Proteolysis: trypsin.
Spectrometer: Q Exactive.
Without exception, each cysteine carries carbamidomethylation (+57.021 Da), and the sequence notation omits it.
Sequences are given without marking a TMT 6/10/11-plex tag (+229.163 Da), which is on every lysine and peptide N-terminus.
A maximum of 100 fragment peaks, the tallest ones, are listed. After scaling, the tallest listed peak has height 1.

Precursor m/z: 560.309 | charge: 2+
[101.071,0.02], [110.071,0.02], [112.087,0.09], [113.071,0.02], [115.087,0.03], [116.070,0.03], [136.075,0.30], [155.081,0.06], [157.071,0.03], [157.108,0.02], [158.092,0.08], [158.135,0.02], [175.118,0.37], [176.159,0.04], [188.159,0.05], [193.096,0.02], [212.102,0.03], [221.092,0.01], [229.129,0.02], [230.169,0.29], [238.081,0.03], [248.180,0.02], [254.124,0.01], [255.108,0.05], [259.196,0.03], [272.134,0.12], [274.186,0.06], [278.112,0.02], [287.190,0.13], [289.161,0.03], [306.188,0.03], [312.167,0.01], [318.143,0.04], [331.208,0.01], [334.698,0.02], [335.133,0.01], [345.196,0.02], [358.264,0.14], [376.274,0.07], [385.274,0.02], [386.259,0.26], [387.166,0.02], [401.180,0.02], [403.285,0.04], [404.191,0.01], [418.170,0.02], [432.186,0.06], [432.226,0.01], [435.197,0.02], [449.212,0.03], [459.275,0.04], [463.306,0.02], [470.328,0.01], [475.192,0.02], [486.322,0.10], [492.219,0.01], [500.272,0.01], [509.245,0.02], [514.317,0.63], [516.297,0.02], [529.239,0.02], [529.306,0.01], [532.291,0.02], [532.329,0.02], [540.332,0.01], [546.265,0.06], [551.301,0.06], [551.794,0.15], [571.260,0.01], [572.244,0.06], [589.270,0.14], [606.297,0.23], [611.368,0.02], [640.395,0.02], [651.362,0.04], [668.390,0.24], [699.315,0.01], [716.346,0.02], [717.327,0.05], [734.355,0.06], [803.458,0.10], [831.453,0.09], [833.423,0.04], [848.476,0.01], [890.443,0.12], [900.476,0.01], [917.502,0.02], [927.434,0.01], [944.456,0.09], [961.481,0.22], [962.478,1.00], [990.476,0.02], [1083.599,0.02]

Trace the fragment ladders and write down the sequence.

The precursor, m/z 560.309 with charge state 2+, has neutral mass 1118.603 Da.

y ladder as read from the C-terminus, with water plus a proton (19.018) as the base:
y1 175.118: +156.100 = R
y2 289.161: +114.043 = N
y4 509.245: +220.084 = maybe G + Y; order not shown
y5 606.297: +97.052 = P
y6 734.355: +128.058 = Q
y7 833.423: +99.068 = V
Final y -> MH+: 286.19 = G with the terminal +229.16

Reading from the N-terminal end, the b series starts at a proton (1.007):
b1 287.190: +286.183 = G with the terminal +229.16
b2 386.259: +99.069 = V
b3 514.317: +128.058 = Q
b4 611.368: +97.051 = P
b5 668.390: +57.022 = G
b6 831.453: +163.063 = Y
From the last b ion to the whole peptide (MH+ - H2O): 270.15 = maybe N + R; order not shown

The sequence assigned to this spectrum is GVQPGYNR, and its computed mass is 1118.604 Da.

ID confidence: secure
What each peak is: immonium Q = 101.071 | immonium R-NH3 = 112.087 | immonium Y = 136.075 | internal PG = 155.081 | y1-H2O = 157.108 | y1-NH3 = 158.092 | y1 = 175.118 | internal GY-CO = 193.096 | internal GY = 221.092 | whole tag = 230.169 | a1 = 259.196 | y2-NH3 = 272.134 | internal YN = 278.112 | b1 = 287.190 | y2 = 289.161 | internal PGY = 318.143 | internal GYN = 335.133 | a2 = 358.264 | b2 = 386.259 | internal PGYN = 432.186 | y3-NH3 = 435.197 | a3 = 486.322 | y4-NH3 = 492.219 | y4 = 509.245 | b3 = 514.317 | precursor-H2O++ = 551.301 | precursor-NH3++ = 551.794 | y5-NH3 = 589.270 | y5 = 606.297 | b4 = 611.368 | a5 = 640.395 | b5-NH3 = 651.362 | b5 = 668.390 | y6-NH3 = 717.327 | y6 = 734.355 | a6 = 803.458 | b6 = 831.453 | y7 = 833.423